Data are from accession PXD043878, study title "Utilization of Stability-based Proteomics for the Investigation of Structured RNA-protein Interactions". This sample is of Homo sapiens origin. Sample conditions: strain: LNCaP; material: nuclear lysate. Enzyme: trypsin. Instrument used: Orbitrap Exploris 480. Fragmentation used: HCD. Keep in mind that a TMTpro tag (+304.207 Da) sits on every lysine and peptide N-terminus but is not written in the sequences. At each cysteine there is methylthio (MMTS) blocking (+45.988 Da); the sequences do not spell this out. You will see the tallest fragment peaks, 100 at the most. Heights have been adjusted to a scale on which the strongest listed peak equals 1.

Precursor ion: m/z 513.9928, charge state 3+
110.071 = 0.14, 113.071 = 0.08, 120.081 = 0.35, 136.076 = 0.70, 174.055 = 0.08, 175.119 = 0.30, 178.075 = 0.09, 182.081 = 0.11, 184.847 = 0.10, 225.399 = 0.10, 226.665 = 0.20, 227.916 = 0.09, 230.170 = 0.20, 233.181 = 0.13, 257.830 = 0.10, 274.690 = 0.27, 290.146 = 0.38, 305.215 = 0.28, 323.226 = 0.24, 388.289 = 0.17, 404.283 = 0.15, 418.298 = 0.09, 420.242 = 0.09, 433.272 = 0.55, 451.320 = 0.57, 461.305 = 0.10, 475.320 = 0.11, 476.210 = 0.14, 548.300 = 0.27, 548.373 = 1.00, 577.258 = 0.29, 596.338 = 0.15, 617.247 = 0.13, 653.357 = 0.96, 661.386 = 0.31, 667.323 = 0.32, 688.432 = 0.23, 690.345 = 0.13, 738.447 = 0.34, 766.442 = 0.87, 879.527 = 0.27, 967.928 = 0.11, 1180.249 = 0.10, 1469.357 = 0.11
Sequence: QYGLILPK, 0.99
Modifications: only the fixed ones
Explained intensity: 52%
Backbone bonds with an ion: 7 of 7
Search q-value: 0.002
Species: Homo sapiens
Order taken from the database: none
Peak labels:
136.076 → imm. Y
274.690 → y2++
305.215 → intact tag
433.272 → b1
451.320 → y1
548.373 → y2
596.338 → b2
653.357 → b3
738.447 → a4
766.442 → b4
879.527 → b5